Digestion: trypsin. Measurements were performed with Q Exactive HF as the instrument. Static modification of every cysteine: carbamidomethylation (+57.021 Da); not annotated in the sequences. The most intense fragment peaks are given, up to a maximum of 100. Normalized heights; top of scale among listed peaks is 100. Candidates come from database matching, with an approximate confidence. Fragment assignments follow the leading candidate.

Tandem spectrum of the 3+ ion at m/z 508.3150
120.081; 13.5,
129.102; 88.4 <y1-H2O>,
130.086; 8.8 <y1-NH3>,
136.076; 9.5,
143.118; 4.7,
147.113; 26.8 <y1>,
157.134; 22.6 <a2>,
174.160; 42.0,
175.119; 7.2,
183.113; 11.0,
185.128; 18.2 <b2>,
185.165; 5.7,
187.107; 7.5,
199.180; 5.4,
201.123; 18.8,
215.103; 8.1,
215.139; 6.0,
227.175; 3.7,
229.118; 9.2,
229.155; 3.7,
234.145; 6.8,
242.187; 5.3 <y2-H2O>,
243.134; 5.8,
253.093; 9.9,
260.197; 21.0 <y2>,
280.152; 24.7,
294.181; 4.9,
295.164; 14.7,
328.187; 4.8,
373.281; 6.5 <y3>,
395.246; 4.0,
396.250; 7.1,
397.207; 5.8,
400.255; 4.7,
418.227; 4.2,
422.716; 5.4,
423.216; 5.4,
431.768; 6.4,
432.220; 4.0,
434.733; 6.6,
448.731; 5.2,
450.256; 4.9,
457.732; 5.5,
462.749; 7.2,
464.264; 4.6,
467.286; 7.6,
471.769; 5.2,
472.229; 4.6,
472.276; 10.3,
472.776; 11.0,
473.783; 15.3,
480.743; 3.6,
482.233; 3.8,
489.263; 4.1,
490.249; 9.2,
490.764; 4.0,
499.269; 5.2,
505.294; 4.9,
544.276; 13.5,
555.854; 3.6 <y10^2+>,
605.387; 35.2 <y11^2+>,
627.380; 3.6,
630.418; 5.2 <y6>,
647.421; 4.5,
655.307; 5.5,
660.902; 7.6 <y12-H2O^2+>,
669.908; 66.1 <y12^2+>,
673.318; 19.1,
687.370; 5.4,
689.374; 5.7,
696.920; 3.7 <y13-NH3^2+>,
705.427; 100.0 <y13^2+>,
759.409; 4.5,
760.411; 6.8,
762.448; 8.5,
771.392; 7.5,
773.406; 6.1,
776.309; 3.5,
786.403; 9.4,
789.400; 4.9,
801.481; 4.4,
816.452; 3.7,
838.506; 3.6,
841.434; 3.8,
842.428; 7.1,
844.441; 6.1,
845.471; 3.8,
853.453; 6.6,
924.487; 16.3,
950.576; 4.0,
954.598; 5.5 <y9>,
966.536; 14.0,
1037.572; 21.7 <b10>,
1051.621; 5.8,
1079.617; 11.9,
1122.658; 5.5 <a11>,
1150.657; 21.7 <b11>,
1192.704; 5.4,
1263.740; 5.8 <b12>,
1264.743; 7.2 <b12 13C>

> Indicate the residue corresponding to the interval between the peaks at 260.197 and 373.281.
The interval measures 113.084 and matches leucine or isoleucine (L/I), residue mass 113.084.

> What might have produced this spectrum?
IAEVRPQVSGIILK (confidence 99%)

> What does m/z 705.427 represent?
What appears at m/z 705.427 is y13^2+, namely the last 13 residues (AEVRPQVSGIILK), charge 2+.

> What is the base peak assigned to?
m/z 705.427, ion y13^2+, the last 13 residues (AEVRPQVSGIILK), charge 2+.

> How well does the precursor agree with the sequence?
The computed m/z is 508.3154; the error is therefore -0.7 ppm.

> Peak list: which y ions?
y1, y2, y3, y6, y9, y10, y11, y12 and y13.